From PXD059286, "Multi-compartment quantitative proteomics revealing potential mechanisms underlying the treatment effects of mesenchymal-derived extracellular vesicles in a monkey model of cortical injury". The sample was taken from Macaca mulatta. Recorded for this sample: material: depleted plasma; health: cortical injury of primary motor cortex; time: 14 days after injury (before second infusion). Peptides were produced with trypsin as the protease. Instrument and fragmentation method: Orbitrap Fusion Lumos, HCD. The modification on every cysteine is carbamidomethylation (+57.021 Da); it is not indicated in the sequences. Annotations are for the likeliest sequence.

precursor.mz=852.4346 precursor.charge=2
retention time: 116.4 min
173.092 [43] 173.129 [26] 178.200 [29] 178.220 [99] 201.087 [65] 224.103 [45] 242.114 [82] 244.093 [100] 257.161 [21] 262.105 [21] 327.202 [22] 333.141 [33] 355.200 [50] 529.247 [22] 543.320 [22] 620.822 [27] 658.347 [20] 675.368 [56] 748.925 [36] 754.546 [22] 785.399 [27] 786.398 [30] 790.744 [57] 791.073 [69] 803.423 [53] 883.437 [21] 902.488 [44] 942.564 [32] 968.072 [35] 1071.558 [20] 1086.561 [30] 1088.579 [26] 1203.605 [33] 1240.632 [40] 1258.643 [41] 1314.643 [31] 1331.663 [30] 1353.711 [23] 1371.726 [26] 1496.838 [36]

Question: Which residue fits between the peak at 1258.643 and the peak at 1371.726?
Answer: The distance between the peaks is 113.083, which fits the residue mass of leucine or isoleucine (L/I), 113.084.

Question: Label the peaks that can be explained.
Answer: b2 173.092, internal AE 201.087, b3-H2O 242.114, y2-H2O 244.093, internal QK 257.161, y2 262.105, y3 333.141, b4-H2O 355.200, b11-H2O²⁺ 620.822, y6-NH3 658.347, y6 675.368, b14²⁺ 786.398, y7 803.423, b8-H2O 883.437, y8 902.488, y9-NH3 1071.558, y9 1088.579, y10 1203.605, b11-H2O 1240.632, b11 1258.643, y11-NH3 1314.643, y11 1331.663, b12-H2O 1353.711, b12 1371.726

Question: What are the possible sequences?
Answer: ATSIQDWVQKTIAEN (high)